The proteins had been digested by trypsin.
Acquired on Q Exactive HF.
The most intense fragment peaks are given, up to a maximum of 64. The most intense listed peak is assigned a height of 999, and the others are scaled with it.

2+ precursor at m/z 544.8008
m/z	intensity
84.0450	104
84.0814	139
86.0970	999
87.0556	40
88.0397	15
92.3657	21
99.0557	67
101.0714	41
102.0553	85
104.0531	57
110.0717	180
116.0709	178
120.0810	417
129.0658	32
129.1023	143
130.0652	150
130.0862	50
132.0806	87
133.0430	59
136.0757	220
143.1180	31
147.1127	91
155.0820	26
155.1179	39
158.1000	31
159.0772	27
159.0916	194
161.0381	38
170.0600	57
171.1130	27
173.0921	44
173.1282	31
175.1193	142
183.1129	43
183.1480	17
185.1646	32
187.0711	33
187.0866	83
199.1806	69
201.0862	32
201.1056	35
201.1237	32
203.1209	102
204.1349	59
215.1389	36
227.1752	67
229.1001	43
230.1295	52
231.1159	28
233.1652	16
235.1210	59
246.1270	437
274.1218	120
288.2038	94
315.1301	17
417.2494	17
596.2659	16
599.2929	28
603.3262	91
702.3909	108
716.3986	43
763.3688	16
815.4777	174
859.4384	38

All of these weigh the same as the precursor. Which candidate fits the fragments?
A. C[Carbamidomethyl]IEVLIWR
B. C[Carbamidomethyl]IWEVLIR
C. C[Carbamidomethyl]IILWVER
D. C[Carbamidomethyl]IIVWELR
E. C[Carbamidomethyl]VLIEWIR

Final answer: D, C[Carbamidomethyl]IIVWELR.

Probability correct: 99%
Assigned peaks: 84.0450 -> immonium E-H2O | 86.0970 -> immonium L/I | 102.0553 -> immonium E | 133.0430 -> a1 | 159.0916 -> immonium W | 175.1193 -> y1 | 199.1806 -> internal II-CO | 227.1752 -> internal II | 246.1270 -> a2 | 274.1218 -> b2 | 288.2038 -> y2 | 417.2494 -> y3 | 603.3262 -> y4 | 702.3909 -> y5 | 815.4777 -> y6